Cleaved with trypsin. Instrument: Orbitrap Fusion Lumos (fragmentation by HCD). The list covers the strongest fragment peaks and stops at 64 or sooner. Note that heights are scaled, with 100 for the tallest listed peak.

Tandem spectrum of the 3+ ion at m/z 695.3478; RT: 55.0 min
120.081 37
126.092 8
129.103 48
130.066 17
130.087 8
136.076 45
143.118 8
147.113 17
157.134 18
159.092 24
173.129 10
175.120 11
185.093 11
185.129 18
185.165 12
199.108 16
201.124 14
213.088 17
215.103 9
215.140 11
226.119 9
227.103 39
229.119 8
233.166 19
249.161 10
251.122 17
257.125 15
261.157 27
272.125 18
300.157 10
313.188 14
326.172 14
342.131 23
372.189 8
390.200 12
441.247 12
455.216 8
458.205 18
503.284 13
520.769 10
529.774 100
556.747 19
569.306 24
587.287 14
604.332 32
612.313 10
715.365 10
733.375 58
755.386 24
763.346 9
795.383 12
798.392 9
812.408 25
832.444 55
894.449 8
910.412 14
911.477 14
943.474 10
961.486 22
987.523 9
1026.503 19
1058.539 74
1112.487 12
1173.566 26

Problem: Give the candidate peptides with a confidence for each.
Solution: LAQQQWGVDPEVETLENK
Probability: 0.99

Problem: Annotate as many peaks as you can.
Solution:
ion	m/z
y(1)-H2O	129.103
y(1)-NH3	130.087
y(1)	147.113
a(2)	157.134
W immonium	159.092
internal DP-CO	185.093
b(2)	185.129
internal PE-CO	199.108
internal EV-CO	201.124
internal DP	213.088
internal VD	215.103
internal TL	215.140
internal PE	227.103
internal EV	229.119
internal QQ	257.125
y(2)	261.157
internal GVD	272.125
b(3)	313.188
internal PEV	326.172
internal DPE	342.131
y(3)-H2O	372.189
y(3)	390.200
b(4)	441.247
internal PEVE	455.216
internal WGVD	458.205
y(4)	503.284
y(9)-H2O²⁺	520.769
y(9)²⁺	529.774
b(5)	569.306
y(10)²⁺	587.287
y(5)	604.332
y(6)-H2O	715.365
y(6)	733.375
b(6)	755.386
b(7)-NH3	795.383
b(7)	812.408
y(7)	832.444
b(8)-NH3	894.449
b(8)	911.477
y(8)-H2O	943.474
y(8)	961.486
b(9)	1026.503
y(9)	1058.539
y(10)	1173.566

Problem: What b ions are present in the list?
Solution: b2, b3, b4, b5, b6, b7, b8 and b9.